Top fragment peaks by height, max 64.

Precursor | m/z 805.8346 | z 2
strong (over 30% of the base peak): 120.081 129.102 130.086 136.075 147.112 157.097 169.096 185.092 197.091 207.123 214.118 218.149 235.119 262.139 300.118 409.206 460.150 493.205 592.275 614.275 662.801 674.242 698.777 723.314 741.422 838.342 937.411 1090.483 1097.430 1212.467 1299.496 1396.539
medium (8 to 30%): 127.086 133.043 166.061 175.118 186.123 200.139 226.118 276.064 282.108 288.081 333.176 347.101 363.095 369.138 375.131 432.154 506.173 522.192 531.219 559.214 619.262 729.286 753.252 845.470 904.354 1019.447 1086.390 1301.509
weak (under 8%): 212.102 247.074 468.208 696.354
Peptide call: VNPSDC[+57.0215]VDMVC[+57.0215]DAK isolated at M+1, probability 0.90
Modifications: carbamidomethylation on C6 and carbamidomethylation on C11
Elemental formula: C63H104N18O25S3
Share of listed intensity explained: 64%
Cleavages seen: 12 of 13
Neutral mass: 1609.655 Da (M+1 peak)
Order taken from the database: V1-N2
Peak identities:
ion	m/z
y1-H2O	129.102
y1-NH3	130.086
immonium C(cam)	133.043
y1	147.112
internal PS-CO	157.097
internal PS	185.092
a2	186.123
b2-NH3	197.091
y2-H2O	200.139
internal NP	212.102
b2	214.118
y2	218.149
internal DM	247.074
internal DC[+57.0215]	276.064
internal PSD-H2O	282.108
internal PSD	300.118
y3	333.176
internal C[+57.0215]DA	347.101
internal SDC[+57.0215]	363.095
internal DC[+57.0215]V	375.131
internal PSDC[+57.0215]	460.150
y4	493.205
internal C[+57.0215]VDM	506.173
internal PSDC[+57.0215]V	559.214
y5	592.275
internal PSDC[+57.0215]VD	674.242
y12²⁺	698.777
y6	723.314
y7	838.342
y8	937.411
y9	1097.430
y10	1212.467
y11	1299.496
y12	1396.539

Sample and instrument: Organism(s): Homo sapiens. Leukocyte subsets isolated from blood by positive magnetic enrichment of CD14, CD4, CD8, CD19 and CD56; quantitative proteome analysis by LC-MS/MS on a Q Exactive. Conditions of this sample: clinical group: rheumatoid arthritis; material: CD8+ T cells; treatment: tocilizumab; time: 4 months; method: LC-MS/MS Q Exactive. Protease for the digest: trypsin. MS2 fragmentation method: HCD.